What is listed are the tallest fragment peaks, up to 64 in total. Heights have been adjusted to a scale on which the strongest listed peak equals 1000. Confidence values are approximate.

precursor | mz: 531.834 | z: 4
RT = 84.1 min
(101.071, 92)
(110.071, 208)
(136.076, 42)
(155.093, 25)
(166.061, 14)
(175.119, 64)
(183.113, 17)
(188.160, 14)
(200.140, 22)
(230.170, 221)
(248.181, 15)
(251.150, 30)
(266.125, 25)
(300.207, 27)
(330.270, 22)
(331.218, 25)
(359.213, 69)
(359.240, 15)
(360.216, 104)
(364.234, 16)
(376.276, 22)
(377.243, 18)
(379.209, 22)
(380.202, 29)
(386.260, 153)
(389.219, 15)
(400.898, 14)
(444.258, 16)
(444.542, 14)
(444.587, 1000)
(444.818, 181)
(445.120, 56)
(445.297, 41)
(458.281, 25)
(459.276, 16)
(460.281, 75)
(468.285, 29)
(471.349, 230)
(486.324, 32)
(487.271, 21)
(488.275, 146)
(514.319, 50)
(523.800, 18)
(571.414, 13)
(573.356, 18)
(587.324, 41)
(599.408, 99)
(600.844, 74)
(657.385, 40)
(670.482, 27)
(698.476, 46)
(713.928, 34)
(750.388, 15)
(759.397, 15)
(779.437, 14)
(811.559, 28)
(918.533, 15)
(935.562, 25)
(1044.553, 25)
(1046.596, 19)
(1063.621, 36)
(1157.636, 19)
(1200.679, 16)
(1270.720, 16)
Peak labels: b2 471.349, intact tag 230.170, immonium H 110.071, b3 599.408, immonium Q 101.071, y8 2+ 600.844, y1 175.119, b4 698.476, y9 2+ 657.385, y7 1063.621, y10 2+ 713.928, y6 2+ 468.285, b5 811.559, b3 2+ 300.207, a4 670.482, y6 935.562, y3 379.209, y7-NH3 1046.596, y7-NH3 2+ 523.800, y8 1200.679, internal LLH 364.234, y6-NH3 918.533, y8 3+ 400.898, a3 571.414
Proposed peptide: LK[TMT6plex]QVLLHQQAK[TMT6plex]FGR [99%]
PTMs: a TMT 6/10/11-plex tag on K2 and a TMT 6/10/11-plex tag on K11
Molecular formula: C92[13C]8H168N26[15N]2O22
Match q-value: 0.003
Species: Homo sapiens
Neutral mass: 2123.307 Da

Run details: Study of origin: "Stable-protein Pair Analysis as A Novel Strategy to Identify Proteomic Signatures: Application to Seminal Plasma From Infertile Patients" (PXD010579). This one is from Homo sapiens. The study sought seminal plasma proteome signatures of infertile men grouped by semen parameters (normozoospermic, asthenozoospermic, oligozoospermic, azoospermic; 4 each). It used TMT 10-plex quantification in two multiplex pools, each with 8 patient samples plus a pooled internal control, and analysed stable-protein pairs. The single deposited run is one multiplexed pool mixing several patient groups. Digestion of the proteins employed trypsin. Instrument used: LTQ Orbitrap Velos. Fragmentation used: HCD.